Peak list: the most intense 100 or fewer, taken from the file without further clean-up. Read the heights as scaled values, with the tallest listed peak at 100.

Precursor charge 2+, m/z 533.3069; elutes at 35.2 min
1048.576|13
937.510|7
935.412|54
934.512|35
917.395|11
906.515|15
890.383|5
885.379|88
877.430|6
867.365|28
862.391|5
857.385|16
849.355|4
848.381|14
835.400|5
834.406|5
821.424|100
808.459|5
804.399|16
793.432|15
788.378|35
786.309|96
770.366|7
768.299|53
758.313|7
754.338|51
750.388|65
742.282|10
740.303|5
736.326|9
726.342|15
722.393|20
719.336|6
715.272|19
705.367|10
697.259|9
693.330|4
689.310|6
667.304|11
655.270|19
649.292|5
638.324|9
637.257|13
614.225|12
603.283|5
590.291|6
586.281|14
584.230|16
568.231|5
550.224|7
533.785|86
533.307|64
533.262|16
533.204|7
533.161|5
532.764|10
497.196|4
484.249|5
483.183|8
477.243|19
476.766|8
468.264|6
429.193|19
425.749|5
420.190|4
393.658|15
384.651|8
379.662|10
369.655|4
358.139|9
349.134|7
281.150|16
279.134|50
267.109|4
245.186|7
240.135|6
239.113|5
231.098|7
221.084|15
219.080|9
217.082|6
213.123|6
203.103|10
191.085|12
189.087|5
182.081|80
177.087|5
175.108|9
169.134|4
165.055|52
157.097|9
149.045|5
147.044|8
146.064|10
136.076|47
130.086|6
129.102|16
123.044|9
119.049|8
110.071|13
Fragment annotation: 110.071 -> Imm-H, 240.135 -> b2-H2O, 245.186 -> y2, 533.307 -> precursor++, 722.393 -> a6, 750.388 -> b6, 793.432 -> a7, 804.399 -> b7-NH3, 808.459 -> y7, 821.424 -> b7, 906.515 -> a8, 934.512 -> b8, 937.510 -> y8
Putative peptide: KEVQQHALI
Probability correct: 98%
Mods: none; Elemental formula: C47H80N14O14; Precursor error: +1.3 ppm; Explained intensity: 21%; Bond coverage: 5 of 8; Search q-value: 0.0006; Organism: Homo sapiens; Observed mass: 1064.599 Da
Another precursor seems to contribute: MSEEHTAVY/2 at m/z 533.73, with 182.081 -> y1, 219.080 -> b2, 281.150 -> y2, 590.291 -> y5, 614.225 -> b5, 715.272 -> b6, 719.336 -> y6, 786.309 -> b7, 848.381 -> y7, 885.379 -> b8, 935.412 -> y8

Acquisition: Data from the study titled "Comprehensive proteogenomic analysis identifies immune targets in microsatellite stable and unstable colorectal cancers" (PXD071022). Taxon: Homo sapiens. Conditions of this sample: material: primary tumor tissue (large intestine); clinical group: mucinous adenocarcinoma; extract: HLA class I peptides (W6/32 immunoprecipitation). No protease step here; the peptides were measured undigested. Measured on Orbitrap Ascend.